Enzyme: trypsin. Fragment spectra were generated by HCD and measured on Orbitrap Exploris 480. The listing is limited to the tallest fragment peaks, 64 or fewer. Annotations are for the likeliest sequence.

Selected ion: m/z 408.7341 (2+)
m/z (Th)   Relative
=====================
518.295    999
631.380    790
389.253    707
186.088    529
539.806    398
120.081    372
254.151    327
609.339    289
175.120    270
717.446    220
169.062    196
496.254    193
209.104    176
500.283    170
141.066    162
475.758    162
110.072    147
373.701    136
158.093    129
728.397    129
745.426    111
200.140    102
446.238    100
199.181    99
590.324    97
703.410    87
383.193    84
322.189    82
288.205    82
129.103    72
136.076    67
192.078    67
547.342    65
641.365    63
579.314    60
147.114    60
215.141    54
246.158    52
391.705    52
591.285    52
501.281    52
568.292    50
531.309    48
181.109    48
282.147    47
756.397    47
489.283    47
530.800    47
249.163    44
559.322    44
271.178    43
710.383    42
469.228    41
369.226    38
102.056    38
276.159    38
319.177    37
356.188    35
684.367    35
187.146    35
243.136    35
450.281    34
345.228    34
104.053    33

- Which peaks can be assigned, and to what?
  [(175.120, "y_1 +R"), (288.205, "y_2 +L"), (389.253, "y_3 +T"), (518.295, "y_4 +E"), (631.380, "y_5 +I"), (745.426, "y_6 +N"), (186.088, "b_2 +AN"), (500.283, "y_4-18"), (728.397, "y_6-17"), (169.062, "b_2-17"), (282.147, "b_3-17"), (158.093, "a_2"), (271.178, "a_3"), (187.146, "TL-28 internal"), (215.141, "TL internal"), (243.136, "IE internal"), (102.056, "immonium E")]

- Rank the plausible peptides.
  {"ANIETLR": 0.99}
Probably co-isolated: ALHM(ox)VPLAEAR (3+), giving y_2 246.158, b_3 322.189, y_4 446.238, b_4 469.228, y_5 559.322, b_5 568.292